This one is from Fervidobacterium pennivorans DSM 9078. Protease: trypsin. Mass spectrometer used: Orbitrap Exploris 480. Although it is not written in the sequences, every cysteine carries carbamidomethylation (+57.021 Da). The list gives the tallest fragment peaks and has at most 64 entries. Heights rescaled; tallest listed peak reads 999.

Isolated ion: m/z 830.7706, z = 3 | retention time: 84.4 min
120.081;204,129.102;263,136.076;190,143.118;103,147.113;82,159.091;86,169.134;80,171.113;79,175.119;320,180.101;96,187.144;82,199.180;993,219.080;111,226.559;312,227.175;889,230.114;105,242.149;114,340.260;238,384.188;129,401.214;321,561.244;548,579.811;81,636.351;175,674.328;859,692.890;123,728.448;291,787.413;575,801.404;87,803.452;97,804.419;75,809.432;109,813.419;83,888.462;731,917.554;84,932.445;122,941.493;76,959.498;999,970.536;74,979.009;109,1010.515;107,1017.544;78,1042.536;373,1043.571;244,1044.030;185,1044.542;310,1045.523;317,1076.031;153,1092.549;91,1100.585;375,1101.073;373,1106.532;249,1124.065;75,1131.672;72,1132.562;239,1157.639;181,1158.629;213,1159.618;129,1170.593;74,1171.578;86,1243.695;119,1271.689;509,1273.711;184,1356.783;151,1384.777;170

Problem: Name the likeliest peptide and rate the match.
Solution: LLLMTRPAFGGNLM(ox)ATIICPER, 99%

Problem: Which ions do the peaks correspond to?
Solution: 120.081: F immonium | 175.119: y1 | 199.180: a2 | 219.080: M(ox)A internal | 227.175: b2 | 340.260: b3 | 384.188: y3-NH3 | 401.214: y3 | 561.244: y4 | 636.351: b12++ | 674.328: y5 | 692.890: b13++ | 728.448: b6 | 787.413: y6 | 888.462: y7 | 941.493: y8-H2O | 959.498: y8 | 1010.515: y18++ | 1042.536: y9-CH4SO | 1044.030: y19-CH4SO++ | 1076.031: y19++ | 1106.532: y9 | 1124.065: y20-NH3++ | 1132.562: y20++ | 1157.639: b11 | 1243.695: a12 | 1271.689: b12 | 1356.783: a13 | 1384.777: b13